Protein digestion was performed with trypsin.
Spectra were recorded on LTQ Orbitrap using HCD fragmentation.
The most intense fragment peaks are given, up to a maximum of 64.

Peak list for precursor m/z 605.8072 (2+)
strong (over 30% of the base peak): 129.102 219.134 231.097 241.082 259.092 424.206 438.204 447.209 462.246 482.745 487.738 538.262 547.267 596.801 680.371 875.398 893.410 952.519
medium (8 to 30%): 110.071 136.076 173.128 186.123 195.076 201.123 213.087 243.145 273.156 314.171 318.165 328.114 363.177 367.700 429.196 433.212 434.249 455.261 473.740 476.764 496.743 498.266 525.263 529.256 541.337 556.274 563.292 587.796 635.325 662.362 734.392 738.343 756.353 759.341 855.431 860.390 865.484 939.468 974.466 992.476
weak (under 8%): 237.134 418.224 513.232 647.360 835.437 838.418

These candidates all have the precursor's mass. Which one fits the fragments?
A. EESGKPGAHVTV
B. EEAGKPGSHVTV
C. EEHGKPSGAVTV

Choice A, EESGKPGAHVTV. Matches among the b and y ions: 13 for A, 11 for B and 9 for C.

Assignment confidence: 99%
Marked peaks: 680.37: y7, 438.20: b9-H2O^2+, 596.80: precursor-H2O^2+, 447.21: b9^2+, 952.52: y10, 219.13: y2, 538.26: b11-H2O^2+, 231.10: a2, 487.74: b10-H2O^2+, 462.25: PGAHV internal, 259.09: b2, 875.40: b9-H2O, 547.27: b11^2+, 893.41: b9, 241.08: b2-H2O, 496.74: b10^2+, 201.12: y2-H2O, 363.18: PGAH internal, 476.76: y10^2+, 186.12: GK internal, 273.16: SGK internal, 992.48: b10, 110.07: immonium H, 865.48: y9, 563.29: PGAHVT internal, 738.34: b8-H2O, 328.11: b3-H2O, 974.47: b10-H2O, 662.36: y7-H2O, 455.26: y4, 756.35: b8, 237.13: HV internal, 513.23: b5-H2O